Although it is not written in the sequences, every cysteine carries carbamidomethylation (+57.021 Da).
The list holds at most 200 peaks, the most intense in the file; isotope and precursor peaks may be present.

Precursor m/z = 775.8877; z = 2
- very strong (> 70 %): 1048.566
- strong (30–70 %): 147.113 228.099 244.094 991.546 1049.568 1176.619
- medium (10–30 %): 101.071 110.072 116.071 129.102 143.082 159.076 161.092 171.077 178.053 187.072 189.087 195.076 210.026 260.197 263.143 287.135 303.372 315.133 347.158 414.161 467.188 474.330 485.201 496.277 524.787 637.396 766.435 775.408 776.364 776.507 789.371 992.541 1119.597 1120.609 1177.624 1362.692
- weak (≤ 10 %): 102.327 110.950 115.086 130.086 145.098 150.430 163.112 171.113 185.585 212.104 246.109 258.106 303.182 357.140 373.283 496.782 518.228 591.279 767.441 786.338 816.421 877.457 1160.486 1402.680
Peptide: STGEGAGPQEYTLLK - more likely than not, 75%; alternatively STGEGAGPQEYTLIK - less likely, 25%
Observed mass: 1549.761 Da
Identified fragments (top candidate): 1048.566 -> y9, 1176.619 -> y11, 991.546 -> y8, 1049.568 -> y9 isotope, 147.113 -> y1, 244.094 -> int. GEG, 228.099 -> b3-H2O, 161.092 -> a2, 1119.597 -> y10, 260.197 -> y2, 474.330 -> y4, 637.396 -> y5, 1362.692 -> y13, 187.072 -> int. GE, 766.435 -> y6, 129.102 -> y1-H2O, 524.787 -> y9++, 171.077 -> b2-H2O, 1177.624 -> y11 isotope, 992.541 -> y8 isotope, 189.087 -> b2, 101.071 -> imm. Q, 496.277 -> y8++, 414.161 -> b5-H2O, 159.076 -> int. TG, 1120.609 -> y10 isotope, 485.201 -> b6-H2O, 315.133 -> int. GEGA, 130.086 -> y1-NH3, 1160.486 -> b12-H2O, 767.441 -> y6 isotope, 246.109 -> b3, 373.283 -> y3, 518.228 -> int. PQEY, 258.106 -> int. QE, 357.140 -> b4-H2O, 496.782 -> y8++ isotope

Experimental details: Proteins were cut into peptides with trypsin. Spectra were recorded on Q Exactive using HCD fragmentation.